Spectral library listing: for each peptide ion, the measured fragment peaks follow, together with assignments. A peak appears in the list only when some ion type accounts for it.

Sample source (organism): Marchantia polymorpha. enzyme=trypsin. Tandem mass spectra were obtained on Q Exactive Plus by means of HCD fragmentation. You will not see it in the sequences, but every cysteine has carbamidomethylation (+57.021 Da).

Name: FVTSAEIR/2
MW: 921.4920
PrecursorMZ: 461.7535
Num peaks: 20
102.055 2 E immonium
120.081 100 F immonium
141.066 2 int(SA-18)
158.093 2 y1-17
159.076 2 int(SA)
175.119 14 y1
201.123 3 int(VT)
219.149 81 a2
247.144 18 b2
271.177 4 y2-17
288.202 16 y2
379.213 4 y7-18^2
417.246 2 y3
452.752 3 parent-18^2
488.283 8 y4
575.314 18 y5
658.348 3 y6-18
676.361 97 y6
757.420 2 y7-18
775.430 8 y7
How sure: firm, 99%

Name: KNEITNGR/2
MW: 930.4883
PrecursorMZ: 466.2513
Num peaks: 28
101.107 9 a1
112.087 3 R-17 immonium
158.092 5 y1-17
175.118 15 y1
214.128 1 y2-18
215.112 1 y2-17
216.095 2 int(TN)
225.132 2 b2-18
226.117 13 b2-17
232.139 4 y2
243.143 6 b2
244.091 5 int(NE)
329.153 4 y3-17
346.181 6 y3
354.173 2 b3-18
355.158 6 b3-17
357.172 3 int(NEI)
372.186 6 b3
447.228 34 y4
457.735 40 parent-17^2
468.241 2 b4-17
485.267 2 b4
560.312 34 y5
671.342 4 y6-18
672.333 1 y6-17
689.353 48 y6
786.370 10 y7-17
803.395 100 y7
How sure: firm, 99%

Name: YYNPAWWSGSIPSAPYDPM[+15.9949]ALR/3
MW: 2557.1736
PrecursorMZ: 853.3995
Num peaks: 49
136.075 39 Y immonium
157.096 11 int(PS-28)
159.091 22 W immonium
167.081 38 int(PS-18)
169.096 8 int(PA)
173.128 8 int(SI-28)
175.118 15 y1
185.091 20 int(PS)
201.123 7 int(SI)
212.102 8 int(NP)
233.127 10 int(PY-28)
238.117 54 int(PSA-18)
256.128 28 int(PSA)
261.123 7 int(PY)
283.138 8 int(NPA)
299.138 23 a2
327.132 14 b2
355.174 13 int(PAW)
376.148 14 int(PYD)
441.174 18 b3
457.738 6 y8-64^2
469.215 6 int(NPAW)
489.737 61 y8^2
525.257 20 y9^2
539.328 51 y5-64
541.255 8 int(PAWW)
585.303 9 y11-64^2
592.237 6 b5-17
603.326 91 y5
609.265 12 b5
617.297 50 y11^2
631.266 8 int(PSAPYD)
718.353 13 y6
767.345 7 a6
778.316 14 b6-17
795.338 23 b6
881.415 13 y7
914.469 43 y8-64
964.394 7 b7-17
978.468 100 y8
981.423 19 b7
1049.500 12 y9
1072.537 7 y10-64
1136.539 14 y10
1169.589 42 y11-64
1194.494 13 b10-18
1212.506 8 b10
1233.587 64 y11
1307.573 7 b11-18
How sure: firm, 99%

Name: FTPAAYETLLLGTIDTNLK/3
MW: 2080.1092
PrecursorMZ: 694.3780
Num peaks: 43
120.081 22 F immonium
136.076 3 Y immonium
141.102 4 int(PA-28)
147.112 6 y1
169.097 10 int(PA)
187.143 6 int(TL-28)
199.180 7 int(LL-28)
215.139 4 int(TL)
221.128 47 a2
227.175 5 int(LL)
240.134 15 int(PAA)
249.123 34 b2
260.196 4 y2
331.124 3 int(DTN)
357.214 3 y3-17
374.238 9 y3
393.721 3 y7-18^2
403.196 6 int(PAAY)
422.232 8 y8-18^2
444.208 3 int(IDTN)
458.262 3 y4-17
470.237 3 b5-18
475.286 20 y4
478.773 8 y9-18^2
488.244 5 b5
532.238 18 int(PAAYE)
590.313 30 y5
633.288 17 int(PAAYET)
651.316 3 b6
703.397 20 y6
780.354 3 b7
804.444 23 y7
843.455 28 y8-18
861.465 100 y8
881.404 7 b8
956.537 17 y9-18
974.550 34 y9
976.470 10 b9-18
994.485 9 b9
1069.622 5 y10-18
1087.635 12 y10
1089.567 3 b10-18
1107.574 4 b10
How sure: firm, 99%

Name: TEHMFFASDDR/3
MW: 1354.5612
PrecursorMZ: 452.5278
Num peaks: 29
102.055 2 E immonium
104.053 7 M immonium
110.071 13 H immonium
120.081 100 F immonium
158.092 3 y1-17
159.076 2 int(AS)
175.119 21 y1
246.605 3 y4^2
249.098 2 int(EH-18)
267.108 2 int(EH)
269.106 4 int(HM)
273.119 3 y2-17
290.145 46 y2
350.144 4 b3-18
368.156 18 b3
405.172 12 y3
416.174 2 int(HMF)
471.200 4 a4
481.187 2 b4-18
492.203 37 y4
499.195 15 b4
545.228 7 y5-18
563.241 31 y5
618.269 6 a5
628.253 3 b5-18
646.265 15 b5
710.305 6 y6
765.339 3 a6
793.333 5 b6
How sure: firm, 99%